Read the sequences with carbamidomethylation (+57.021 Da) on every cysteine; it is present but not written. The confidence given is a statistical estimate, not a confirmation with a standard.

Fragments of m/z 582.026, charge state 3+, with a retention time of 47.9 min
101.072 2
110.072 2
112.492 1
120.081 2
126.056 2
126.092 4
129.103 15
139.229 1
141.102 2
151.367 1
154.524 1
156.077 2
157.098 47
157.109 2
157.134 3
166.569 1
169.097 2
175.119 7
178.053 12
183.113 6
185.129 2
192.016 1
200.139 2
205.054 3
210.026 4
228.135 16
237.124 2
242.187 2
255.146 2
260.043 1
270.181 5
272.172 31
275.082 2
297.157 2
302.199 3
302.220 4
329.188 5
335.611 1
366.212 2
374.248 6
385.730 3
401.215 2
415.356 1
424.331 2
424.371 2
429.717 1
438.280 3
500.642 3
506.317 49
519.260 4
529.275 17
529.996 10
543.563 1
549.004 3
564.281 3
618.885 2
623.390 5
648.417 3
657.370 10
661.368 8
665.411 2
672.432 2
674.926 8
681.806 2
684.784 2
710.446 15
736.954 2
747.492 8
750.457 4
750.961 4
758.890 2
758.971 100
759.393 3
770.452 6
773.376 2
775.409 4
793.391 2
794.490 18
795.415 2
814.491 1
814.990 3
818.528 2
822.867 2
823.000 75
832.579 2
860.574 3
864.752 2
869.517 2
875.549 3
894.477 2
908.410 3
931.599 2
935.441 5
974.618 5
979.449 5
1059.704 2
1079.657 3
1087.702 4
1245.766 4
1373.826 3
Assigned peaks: {"y1": 175.12, "y2": 272.17, "y3": 401.22, "y4": 529.28, "y5": 657.37, "y5++": 329.19, "y6": 770.45, "y6++": 385.73, "y7": 869.52, "y9": 1079.66, "y11++": 674.93, "y12++": 710.45, "y13++": 758.97, "y13+++": 506.32, "y14++": 794.49, "y14+++": 530.00, "y15++": 823.00, "y15+++": 549.00, "b2": 157.10, "b3": 228.14, "b7": 665.41, "b9": 875.55, "b9++": 438.28, "b10": 974.62, "b11": 1087.70, "b13++": 672.43, "b14++": 736.95, "y1-H2O": 157.11, "y2-NH3": 255.15, "y13-NH3++": 750.46, "y15-NH3++": 814.49, "a2": 129.10, "a3": 200.14, "a11": 1059.70, "internal AP-CO": 141.10, "internal AL-CO": 157.13, "internal AP": 169.10, "internal AL": 185.13, "internal IK": 242.19, "internal GAPA": 297.16, "internal PALRPL": 648.42, "imm Q": 101.07, "y13-NH3++ iso1": 750.96, "y15-NH3++ iso1": 814.99}
Sequence: VGAPALRPLVIKQEPR
Conf.: confident
Not ruled out: none
Modifications: none | Elemental formula: C79H138N24O20 | Theoretical neutral mass: 1743.0519 Da | Explained intensity: 75% | Cleavages seen: 13 of 15 | Observed mass: 1743.056 Da | Residues the ladder does not order: L6-R7, P8-L9

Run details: In terms of species, the sample is from Homo sapiens. Conditions of this sample: strain: NB4; material: cells; extract: neutravidin pulldown of biotinylated proteins; method: BioID, label-free DDA, Q Exactive HF-X. Enzyme: trypsin. The method of fragmentation was HCD.